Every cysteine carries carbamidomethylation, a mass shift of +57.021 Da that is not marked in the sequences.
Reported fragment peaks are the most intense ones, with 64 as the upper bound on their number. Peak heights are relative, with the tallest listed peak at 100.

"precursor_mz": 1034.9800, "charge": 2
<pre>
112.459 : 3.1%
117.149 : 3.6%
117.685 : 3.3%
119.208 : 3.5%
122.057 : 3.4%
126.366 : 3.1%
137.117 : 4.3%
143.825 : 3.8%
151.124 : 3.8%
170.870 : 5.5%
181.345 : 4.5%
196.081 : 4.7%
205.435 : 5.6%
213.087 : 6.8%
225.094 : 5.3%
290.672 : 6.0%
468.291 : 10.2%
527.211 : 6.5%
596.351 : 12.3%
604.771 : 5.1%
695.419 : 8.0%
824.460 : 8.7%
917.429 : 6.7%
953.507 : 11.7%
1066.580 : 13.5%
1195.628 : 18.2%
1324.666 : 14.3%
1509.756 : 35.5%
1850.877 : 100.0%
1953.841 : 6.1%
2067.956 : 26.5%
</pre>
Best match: MSPDEGQEELEEVQAELK[+8.0142] [firm, 99%]
Calculated mass: 2067.9398 Da
Explained intensity: 73%
Precursor neutral mass: 2067.945 Da
Annotated peaks: y4+ = 468.291, y5+ +Q = 596.351, y6+ +V = 695.419, y7+ +E = 824.460, y8+ +E = 953.507, y9+ +L = 1066.580, y10+ +E = 1195.628, y11+ +E = 1324.666, y13+ +GQ = 1509.756, y16+ +PDE = 1850.877, y1-H2O+ = 137.117, y16-NH3++ = 917.429, internal PD = 213.087, internal PDEGQ = 527.211

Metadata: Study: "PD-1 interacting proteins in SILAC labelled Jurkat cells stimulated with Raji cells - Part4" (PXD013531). The sample originates from Homo sapiens. Jurkat-PD-1-OST cells mixed with SILAC heavy (Lys8/Arg10) Raji cells plus SEE, lysed in n-dodecyl-β-maltoside, Strep-Tactin affinity purification, trypsin digestion; Orbitrap Fusion Lumos HCD data-dependent acquisition. Sample details: strain: Jurkat T cells with heavy-labelled Raji B cells; material: PD-1-OST affinity-purified complexes from cell lysate; extract: Strep-Tactin affinity purification. The digestion used trypsin. The measurements were made on Orbitrap Fusion Lumos. Peaks come from MaxQuant's processed lists, in which most multiply charged fragments are given as 1+.